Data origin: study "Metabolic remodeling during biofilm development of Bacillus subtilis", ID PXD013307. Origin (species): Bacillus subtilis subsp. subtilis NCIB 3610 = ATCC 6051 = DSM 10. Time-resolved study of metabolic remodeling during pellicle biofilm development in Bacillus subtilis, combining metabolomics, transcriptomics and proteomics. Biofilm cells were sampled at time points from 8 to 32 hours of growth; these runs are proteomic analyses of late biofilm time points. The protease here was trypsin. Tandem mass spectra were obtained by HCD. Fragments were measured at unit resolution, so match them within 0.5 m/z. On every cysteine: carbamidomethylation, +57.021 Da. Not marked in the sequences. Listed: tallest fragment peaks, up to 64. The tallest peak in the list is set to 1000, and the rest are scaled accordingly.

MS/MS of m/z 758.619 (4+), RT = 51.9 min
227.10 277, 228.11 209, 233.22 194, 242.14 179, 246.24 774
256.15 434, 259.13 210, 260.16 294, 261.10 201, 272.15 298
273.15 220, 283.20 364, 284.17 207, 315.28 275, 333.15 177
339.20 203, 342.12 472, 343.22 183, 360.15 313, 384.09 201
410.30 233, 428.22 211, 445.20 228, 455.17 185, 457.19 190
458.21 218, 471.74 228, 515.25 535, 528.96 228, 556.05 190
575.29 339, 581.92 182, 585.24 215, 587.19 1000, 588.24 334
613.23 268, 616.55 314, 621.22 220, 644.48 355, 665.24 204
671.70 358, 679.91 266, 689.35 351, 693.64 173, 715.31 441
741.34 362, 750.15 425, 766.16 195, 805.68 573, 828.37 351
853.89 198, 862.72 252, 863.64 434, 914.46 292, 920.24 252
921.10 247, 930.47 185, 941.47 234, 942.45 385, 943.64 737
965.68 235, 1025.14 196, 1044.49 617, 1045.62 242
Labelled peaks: 242.14 -> y2-H2O, 246.24 -> a3, 256.15 -> b3-H2O, 260.16 -> y2, 410.30 -> b5-H2O, 428.22 -> b5, 515.25 -> y5, 581.92 -> y12²⁺, 805.68 -> y17²⁺, 920.24 -> y27³⁺
Top hit: SSVPGQTYEDGWDGTSMAGPHVSAVAALLK
Certainty: 0.90
Lower-ranked matches: none
Modifications: none; Monoisotopic mass: 3030.4393 Da; Share of listed intensity explained: 19%; Cleavages seen: 6 of 29; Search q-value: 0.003; Precursor neutral mass: 3030.447 Da; Residues the ladder does not order: S1-V3, P4-G5, Q6-D13, G14-A18, G19-V25, A26-L28, L29-K30